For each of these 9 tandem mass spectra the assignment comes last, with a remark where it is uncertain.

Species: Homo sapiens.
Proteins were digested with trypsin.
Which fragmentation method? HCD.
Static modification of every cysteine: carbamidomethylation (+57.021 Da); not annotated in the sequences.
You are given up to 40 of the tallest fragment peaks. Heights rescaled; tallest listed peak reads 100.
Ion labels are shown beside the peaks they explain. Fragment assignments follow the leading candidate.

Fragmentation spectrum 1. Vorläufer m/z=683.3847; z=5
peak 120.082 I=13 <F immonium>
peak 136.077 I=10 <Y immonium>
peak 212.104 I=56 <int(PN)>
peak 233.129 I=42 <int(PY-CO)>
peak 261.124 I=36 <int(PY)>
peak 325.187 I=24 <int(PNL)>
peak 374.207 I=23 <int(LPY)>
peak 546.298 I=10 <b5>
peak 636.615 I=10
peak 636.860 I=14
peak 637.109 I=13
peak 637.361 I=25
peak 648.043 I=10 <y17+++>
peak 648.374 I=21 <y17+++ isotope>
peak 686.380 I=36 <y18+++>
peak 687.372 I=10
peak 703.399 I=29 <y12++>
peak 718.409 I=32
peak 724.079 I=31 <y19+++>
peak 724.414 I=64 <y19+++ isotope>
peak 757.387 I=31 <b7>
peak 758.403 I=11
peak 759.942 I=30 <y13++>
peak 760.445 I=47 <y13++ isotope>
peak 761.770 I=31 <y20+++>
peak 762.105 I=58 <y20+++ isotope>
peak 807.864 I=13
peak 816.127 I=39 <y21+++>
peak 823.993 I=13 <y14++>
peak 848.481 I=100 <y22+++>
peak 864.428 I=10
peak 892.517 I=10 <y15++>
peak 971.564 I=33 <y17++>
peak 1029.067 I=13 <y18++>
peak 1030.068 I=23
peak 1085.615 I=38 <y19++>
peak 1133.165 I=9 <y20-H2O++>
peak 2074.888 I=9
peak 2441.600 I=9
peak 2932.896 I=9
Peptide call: LGLDFPNLPYLIDGTHKITQSNAILRYIAR (probable)
Source protein: Glutathione S-transferase Mu 2 (GSTM2, P28161)
Taxon: Homo sapiens

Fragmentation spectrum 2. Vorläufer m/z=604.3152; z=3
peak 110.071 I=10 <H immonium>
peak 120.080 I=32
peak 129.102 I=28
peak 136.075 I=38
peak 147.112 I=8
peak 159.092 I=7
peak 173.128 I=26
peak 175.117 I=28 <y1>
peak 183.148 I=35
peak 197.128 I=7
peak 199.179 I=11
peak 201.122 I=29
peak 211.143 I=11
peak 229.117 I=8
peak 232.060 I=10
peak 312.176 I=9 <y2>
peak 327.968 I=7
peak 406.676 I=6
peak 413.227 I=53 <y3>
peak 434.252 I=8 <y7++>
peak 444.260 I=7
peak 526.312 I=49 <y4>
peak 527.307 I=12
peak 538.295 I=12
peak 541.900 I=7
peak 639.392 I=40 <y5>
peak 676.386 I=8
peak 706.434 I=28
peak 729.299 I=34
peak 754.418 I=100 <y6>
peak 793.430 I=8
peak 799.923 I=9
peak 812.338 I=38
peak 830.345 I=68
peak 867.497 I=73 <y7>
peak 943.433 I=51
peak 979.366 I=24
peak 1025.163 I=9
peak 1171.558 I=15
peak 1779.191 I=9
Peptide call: (ac)-GLGTDEDTIIDIITHR (probable)
Source protein: Annexin A6 (ANXA6, P08133)
Taxon: Homo sapiens

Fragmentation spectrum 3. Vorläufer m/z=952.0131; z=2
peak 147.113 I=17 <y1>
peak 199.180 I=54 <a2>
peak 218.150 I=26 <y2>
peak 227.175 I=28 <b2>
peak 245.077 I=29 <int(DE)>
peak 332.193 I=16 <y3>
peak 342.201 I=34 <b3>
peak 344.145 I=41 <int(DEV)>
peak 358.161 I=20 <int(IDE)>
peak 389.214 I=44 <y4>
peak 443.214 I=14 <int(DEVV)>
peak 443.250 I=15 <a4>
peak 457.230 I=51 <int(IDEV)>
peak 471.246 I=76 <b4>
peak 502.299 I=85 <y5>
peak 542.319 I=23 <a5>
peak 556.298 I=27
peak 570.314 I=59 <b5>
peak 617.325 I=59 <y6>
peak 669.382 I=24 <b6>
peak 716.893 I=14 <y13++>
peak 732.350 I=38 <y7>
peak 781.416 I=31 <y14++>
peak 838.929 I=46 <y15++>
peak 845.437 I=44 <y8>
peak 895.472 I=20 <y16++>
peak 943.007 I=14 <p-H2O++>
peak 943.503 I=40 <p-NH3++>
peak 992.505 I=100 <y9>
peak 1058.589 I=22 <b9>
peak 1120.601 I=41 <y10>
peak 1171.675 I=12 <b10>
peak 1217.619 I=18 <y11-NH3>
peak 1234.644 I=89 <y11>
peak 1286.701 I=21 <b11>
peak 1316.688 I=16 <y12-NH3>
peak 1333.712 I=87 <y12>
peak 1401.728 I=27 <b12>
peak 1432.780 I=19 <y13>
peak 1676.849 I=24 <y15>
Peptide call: IIDEVVNKFLDDLGNAK (secure)
Source protein: BAG family molecular chaperone regulator 2 (BAG2, O95816)
Taxon: Homo sapiens

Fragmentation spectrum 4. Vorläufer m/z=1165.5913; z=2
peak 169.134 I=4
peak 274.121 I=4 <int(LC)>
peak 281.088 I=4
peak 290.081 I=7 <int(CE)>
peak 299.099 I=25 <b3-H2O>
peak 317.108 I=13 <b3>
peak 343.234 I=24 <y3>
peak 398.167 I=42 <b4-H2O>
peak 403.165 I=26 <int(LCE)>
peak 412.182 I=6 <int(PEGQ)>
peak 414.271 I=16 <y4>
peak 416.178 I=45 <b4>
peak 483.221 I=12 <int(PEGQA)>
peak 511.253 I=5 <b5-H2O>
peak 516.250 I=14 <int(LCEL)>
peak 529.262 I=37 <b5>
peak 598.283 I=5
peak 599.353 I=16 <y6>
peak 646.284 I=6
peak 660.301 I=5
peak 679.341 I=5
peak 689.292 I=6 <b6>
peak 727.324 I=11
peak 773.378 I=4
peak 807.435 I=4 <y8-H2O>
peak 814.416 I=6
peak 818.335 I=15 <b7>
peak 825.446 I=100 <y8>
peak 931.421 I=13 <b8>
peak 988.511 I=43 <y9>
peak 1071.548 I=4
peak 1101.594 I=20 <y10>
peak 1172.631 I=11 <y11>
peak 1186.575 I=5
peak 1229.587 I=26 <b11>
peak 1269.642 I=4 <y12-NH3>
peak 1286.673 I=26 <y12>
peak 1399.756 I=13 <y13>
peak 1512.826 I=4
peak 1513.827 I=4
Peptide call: (carb)-DGTVLCELINALYPEGQAPVK (secure)
Source protein: Transgelin-2 (TAGLN2, P37802)
Taxon: Homo sapiens

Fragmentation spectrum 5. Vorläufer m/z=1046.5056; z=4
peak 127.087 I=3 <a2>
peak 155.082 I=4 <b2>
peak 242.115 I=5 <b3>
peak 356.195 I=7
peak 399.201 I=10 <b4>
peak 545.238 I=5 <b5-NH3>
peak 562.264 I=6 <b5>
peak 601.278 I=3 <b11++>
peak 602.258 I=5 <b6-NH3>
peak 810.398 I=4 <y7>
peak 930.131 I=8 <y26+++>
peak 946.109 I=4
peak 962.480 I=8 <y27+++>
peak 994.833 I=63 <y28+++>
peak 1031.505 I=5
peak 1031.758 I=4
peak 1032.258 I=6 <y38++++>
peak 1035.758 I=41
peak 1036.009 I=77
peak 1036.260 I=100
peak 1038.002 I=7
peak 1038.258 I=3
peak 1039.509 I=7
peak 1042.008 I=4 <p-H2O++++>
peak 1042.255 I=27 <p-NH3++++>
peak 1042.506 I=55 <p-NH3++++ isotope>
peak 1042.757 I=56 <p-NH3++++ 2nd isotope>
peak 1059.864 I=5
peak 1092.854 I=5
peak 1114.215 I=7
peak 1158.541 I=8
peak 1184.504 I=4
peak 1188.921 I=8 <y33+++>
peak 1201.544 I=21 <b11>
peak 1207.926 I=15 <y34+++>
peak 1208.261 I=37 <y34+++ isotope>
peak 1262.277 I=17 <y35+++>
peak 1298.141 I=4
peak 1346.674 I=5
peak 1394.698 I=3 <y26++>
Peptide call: GPSR(cit)YGPQYGHPPPPPPPPEYGPHADSPVLMVYGLDQSK (uncertain); else GPSRYGPQ(deam)YGHPPPPPPPPEYGPHADSPVLMVYGLDQSK (outside chance)

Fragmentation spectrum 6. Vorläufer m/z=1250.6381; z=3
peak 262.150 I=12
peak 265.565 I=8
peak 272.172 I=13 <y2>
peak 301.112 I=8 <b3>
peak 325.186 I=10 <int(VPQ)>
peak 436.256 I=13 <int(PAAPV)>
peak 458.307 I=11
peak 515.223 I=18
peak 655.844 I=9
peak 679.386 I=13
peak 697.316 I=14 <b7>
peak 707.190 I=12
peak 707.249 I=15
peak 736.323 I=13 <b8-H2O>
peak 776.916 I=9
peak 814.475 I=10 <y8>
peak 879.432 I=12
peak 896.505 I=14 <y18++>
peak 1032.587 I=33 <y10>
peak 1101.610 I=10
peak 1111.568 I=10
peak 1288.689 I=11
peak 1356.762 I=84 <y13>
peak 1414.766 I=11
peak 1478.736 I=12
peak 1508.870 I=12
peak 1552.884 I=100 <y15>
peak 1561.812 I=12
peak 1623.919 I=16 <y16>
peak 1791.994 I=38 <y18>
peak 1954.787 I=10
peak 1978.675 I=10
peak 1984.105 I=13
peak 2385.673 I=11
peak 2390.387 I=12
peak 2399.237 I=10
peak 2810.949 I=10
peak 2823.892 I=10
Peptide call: DGQEGPIGPPGPQGEQGVEGAPAAPVPQVAFSAALSLPR selected as M+1 (uncertain)

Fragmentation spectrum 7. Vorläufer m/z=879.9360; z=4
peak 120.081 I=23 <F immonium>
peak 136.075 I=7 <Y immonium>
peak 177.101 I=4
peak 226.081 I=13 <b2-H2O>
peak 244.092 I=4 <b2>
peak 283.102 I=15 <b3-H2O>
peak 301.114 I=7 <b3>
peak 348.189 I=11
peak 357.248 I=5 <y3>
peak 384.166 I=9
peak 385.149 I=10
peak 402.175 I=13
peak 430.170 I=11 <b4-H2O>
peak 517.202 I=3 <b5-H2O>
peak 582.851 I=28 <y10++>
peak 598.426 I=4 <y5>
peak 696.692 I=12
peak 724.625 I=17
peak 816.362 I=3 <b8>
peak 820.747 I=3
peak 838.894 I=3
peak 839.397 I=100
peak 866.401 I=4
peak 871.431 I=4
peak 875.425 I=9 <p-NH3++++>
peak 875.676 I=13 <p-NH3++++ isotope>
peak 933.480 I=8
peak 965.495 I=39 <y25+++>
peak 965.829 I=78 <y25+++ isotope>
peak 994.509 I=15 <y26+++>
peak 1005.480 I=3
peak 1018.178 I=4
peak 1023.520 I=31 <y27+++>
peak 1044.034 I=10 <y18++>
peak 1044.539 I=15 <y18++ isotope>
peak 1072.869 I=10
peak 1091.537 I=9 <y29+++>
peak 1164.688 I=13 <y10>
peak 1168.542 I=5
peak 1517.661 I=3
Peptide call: ENGFSSPPQIKDEPEDDGYFVPPKEDIKPLK selected as M+1 (probable)
Source protein: DNA topoisomerase 1 (TOP1, P11387)
Taxon: Homo sapiens

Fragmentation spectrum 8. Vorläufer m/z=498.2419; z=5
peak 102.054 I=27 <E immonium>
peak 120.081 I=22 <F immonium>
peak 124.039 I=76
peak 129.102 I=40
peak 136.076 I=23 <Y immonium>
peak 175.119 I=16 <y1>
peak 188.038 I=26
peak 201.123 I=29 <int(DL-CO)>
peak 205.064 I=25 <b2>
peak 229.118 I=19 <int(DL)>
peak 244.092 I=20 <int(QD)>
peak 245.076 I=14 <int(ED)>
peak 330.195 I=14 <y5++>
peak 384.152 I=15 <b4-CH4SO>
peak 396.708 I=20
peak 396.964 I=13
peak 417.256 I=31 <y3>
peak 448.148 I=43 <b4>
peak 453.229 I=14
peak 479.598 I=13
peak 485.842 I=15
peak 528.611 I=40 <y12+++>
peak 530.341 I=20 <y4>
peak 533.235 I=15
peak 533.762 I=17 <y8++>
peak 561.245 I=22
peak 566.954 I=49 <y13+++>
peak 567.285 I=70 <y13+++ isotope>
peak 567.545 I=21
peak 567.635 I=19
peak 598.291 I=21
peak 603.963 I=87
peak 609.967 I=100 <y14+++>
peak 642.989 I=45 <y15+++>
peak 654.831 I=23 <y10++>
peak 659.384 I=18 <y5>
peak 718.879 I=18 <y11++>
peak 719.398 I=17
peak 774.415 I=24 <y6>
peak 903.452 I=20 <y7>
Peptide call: GM(ox)QDLVEDFKNKYEDEINKR (secure)
Source protein: Keratin, type II cytoskeletal 6A (KRT6A, P02538)
Taxon: Homo sapiens

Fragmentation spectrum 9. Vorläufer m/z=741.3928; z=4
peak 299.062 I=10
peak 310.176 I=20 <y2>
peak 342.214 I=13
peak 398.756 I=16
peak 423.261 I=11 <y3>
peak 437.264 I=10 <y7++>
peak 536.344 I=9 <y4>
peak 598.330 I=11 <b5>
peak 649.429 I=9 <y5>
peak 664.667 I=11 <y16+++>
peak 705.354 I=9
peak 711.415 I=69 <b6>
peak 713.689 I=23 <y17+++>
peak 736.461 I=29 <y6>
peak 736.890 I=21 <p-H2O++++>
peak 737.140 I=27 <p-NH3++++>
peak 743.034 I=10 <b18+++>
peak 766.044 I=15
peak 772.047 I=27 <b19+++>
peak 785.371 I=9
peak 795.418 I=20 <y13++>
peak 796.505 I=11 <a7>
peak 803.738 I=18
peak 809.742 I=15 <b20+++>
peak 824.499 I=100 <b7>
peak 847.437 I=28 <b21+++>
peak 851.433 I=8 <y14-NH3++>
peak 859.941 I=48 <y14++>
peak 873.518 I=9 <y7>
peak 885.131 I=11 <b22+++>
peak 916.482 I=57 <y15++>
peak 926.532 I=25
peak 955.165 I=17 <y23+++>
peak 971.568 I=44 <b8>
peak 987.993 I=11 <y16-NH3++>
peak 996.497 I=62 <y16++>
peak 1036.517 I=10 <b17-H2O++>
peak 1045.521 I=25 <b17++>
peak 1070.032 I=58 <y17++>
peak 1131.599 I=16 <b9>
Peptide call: VNLRDLIFCLENERETSHSLLLYK (secure)
Source protein: Transcription initiation factor TFIID subunit 4 (TAF4, O00268)
Taxon: Homo sapiens